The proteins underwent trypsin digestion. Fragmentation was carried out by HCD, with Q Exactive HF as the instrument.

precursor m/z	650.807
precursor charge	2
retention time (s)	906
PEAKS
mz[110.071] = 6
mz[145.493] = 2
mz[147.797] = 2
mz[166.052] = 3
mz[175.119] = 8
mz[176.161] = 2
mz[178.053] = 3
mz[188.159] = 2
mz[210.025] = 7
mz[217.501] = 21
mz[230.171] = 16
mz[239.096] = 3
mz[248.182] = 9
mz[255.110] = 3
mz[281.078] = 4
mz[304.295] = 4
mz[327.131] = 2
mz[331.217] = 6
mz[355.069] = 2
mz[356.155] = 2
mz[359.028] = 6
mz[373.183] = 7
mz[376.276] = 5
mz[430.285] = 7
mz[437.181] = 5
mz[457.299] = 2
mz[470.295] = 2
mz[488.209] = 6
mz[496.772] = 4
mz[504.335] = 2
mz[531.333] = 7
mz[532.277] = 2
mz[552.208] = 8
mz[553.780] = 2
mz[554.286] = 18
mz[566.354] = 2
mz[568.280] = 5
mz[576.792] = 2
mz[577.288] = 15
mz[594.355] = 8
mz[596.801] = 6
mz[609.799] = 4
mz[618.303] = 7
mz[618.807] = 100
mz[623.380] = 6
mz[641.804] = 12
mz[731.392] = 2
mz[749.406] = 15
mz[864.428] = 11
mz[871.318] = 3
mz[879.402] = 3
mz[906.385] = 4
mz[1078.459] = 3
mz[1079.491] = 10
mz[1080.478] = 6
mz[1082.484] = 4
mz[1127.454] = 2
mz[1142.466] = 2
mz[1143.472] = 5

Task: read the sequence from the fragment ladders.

The precursor's neutral mass is 1299.599 Da, given m/z 650.807 and charge 2+.

y series from the C-terminal end, starting value H2O + H+ (19.018):
y1 166.052: +147.034 = M(+15.99)
y2 281.078: +115.026 = D
y3 437.181: +156.103 = R
y4 552.208: +115.027 = D
y(n) 871.318: +319.110 = a gap (residues unknown)
Intact peptide (MH+) less the final y ion: 429.29 = a gap consistent with L/I + S, or T + V, after taking off the terminal +229.16

Starting from a proton (1.007), the b series reads from the N-terminus:
b1 331.217: +330.210 = T with the terminal +229.16
b2 430.285: +99.068 = V
b3 531.333: +101.048 = T
b(n) 749.406: +218.073 = a gap consistent with A + M(+15.99), or M + S
b(n) 864.428: +115.022 = D
MH+ minus water minus the last b ion: 418.17 = a gap (residues unknown)

So far the sequence reads [TMT6plex]-TVT{218.073}DRDM[Oxidation], with masses in place of the unread parts.

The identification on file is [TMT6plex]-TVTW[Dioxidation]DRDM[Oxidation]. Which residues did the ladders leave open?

W[Dioxidation] accounts for the 218.073 gap (calc. 218.069).
Peptide mass: 1299.597 Da (calculated).

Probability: 90%
Ion assignments:
166.052  y_1
230.171  intact tag
281.078  y_2
331.217  b_1
373.183  y_3-CH4SO
430.285  b_2
437.181  y_3
488.209  y_4-CH4SO
531.333  b_3
552.208  y_4
568.280  b_7++
618.807  precursor-CH4SO++
641.804  precursor-H2O++
731.392  b_4-H2O
749.406  b_4
864.428  b_5
871.318  y_6
906.385  y_7-CH4SO